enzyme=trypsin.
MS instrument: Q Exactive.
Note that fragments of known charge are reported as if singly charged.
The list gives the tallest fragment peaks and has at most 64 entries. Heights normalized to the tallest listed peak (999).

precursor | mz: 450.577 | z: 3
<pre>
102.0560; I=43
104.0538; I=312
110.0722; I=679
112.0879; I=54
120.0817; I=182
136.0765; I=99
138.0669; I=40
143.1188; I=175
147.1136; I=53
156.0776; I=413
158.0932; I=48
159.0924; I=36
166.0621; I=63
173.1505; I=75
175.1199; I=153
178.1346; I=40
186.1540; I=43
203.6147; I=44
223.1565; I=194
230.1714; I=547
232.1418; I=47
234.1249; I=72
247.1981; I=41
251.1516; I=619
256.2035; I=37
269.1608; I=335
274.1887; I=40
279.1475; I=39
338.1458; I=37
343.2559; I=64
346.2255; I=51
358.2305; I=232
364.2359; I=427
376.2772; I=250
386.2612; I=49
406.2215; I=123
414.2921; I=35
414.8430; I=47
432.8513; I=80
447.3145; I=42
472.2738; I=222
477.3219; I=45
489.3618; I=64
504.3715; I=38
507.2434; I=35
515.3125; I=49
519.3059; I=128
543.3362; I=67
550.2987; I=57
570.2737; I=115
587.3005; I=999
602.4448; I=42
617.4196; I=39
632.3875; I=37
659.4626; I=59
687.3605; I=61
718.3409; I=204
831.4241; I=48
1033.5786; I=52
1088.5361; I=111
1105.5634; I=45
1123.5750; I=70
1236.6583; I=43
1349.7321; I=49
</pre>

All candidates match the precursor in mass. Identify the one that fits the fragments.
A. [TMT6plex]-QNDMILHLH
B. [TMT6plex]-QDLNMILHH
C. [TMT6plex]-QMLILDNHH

Choose A, [TMT6plex]-QNDMILHLH.

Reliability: very strong, 99%
Peak annotations:
- 104.0538: immonium M
- 110.0722: immonium H
- 138.0669: y1-H2O
- 156.0776: y1
- 203.6147: y3²⁺
- 230.1714: cleaved tag
- 251.1516: y2-H2O
- 269.1608: y2
- 358.2305: b1
- 364.2359: internal-ILH
- 406.2215: y3
- 472.2738: b2
- 477.3219: internal-ILHL
- 519.3059: y4
- 570.2737: b3-NH3
- 587.3005: b3
- 632.3875: y5
- 718.3409: b4
- 831.4241: b5
- 1349.7321: p